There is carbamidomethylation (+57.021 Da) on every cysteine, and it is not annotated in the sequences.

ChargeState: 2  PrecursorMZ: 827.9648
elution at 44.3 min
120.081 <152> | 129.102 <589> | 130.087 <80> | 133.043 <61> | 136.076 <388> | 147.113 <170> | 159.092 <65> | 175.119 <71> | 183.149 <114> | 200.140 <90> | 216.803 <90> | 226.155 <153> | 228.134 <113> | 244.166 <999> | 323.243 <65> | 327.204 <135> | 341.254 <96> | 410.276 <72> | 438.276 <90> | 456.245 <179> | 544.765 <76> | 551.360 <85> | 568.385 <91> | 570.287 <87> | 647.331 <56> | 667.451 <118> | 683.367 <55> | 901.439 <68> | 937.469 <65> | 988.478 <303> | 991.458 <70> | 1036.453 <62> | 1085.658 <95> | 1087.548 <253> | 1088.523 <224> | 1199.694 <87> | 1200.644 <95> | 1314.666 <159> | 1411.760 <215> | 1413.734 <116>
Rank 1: KLVNLVSSMLNPDPK
Reliability: confident
Modified residues: none; Elemental formula: C73H127N19O22S; Calculated monoisotopic mass: 1653.9124 Da; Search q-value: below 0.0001; From protein: non-specific serine/threonine protein kinase (QR46_1624, A0A132NWF2); Residues: 313-327; Organism: Giardia duodenalis; Residues whose order the peaks leave open: K1-L2, S8-M9, P12-D13
Peak identities: 244.17 (y2+), 129.10 (y1-H2O+), 988.48 (y9+), 1087.55 (y10+), 1411.76 (b13+), 456.25 (y4+), 147.11 (y1+), 1314.67 (y12+), 226.16 (y2-H2O+), 327.20 (internal LVN), 667.45 (b6+), 1413.73 (y13+), 228.13 (internal NL), 341.25 (b3+), 1200.64 (y11+), 568.39 (b5+), 200.14 (internal NL-CO), 438.28 (b4-NH3+), 570.29 (y5+), 1199.69 (b11+), 551.36 (b5-NH3+), 130.09 (y1-NH3+), 901.44 (y8+), 323.24 (b3-H2O+), 683.37 (y6+)

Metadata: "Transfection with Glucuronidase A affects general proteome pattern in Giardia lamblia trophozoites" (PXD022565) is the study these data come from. Derived from Giardia duodenalis assemblage B. The sample: strain: WBC6; material: trophozoites; genotype: wild type (untransfected); medium: modified TYI-S-33. The digest was prepared with trypsin. MS instrument: Q Exactive HF | fragmentation: HCD.